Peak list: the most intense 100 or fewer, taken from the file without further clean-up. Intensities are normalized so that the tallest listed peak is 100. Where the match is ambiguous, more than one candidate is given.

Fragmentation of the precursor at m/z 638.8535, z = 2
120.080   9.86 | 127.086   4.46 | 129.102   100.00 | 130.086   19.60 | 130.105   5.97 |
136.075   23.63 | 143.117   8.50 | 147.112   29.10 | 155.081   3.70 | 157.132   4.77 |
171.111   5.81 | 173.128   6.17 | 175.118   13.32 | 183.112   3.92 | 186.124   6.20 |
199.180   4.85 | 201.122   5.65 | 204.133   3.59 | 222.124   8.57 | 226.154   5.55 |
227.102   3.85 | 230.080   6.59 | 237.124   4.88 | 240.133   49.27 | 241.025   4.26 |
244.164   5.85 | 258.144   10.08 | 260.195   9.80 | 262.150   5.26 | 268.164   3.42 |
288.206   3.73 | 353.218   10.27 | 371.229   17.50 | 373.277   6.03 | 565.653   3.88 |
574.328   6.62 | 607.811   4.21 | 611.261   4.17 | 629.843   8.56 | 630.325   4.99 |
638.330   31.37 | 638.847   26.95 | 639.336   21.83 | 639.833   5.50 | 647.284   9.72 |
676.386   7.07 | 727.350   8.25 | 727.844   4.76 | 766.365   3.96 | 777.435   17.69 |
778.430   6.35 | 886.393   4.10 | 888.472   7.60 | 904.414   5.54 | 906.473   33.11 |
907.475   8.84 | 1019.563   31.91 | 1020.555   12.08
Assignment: EKIETSTDILK
Match probability: 0.99
PTMs: none
Error: +0.2 ppm
Explained intensity: 60%
Backbone bonds with an ion: 8 of 10
Peak annotations:
| m/z | ion |
|---|---|
| 129.102 | y1-H2O |
| 130.086 | y1-NH3 |
| 130.105 | y1-H2O iso1 |
| 147.112 | y1 |
| 240.133 | b2-H2O |
| 258.144 | b2 |
| 260.195 | y2 |
| 353.218 | b3-H2O |
| 371.229 | b3 |
| 373.277 | y3 |
| 574.328 | y10++ |
| 629.843 | parent-H2O++ |
| 630.325 | parent-NH3++ |
| 638.847 | parent++ |
| 676.386 | y6 |
| 777.435 | y7 |
| 888.472 | y8-H2O |
| 904.414 | b8 |
| 906.473 | y8 |
| 907.475 | y8 iso1 |
| 1019.563 | y9 |

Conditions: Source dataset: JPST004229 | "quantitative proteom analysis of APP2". The sample was prepared from Arabidopsis thaliana. The digest was prepared with trypsin. Setup: Orbitrap Exploris 480, HCD.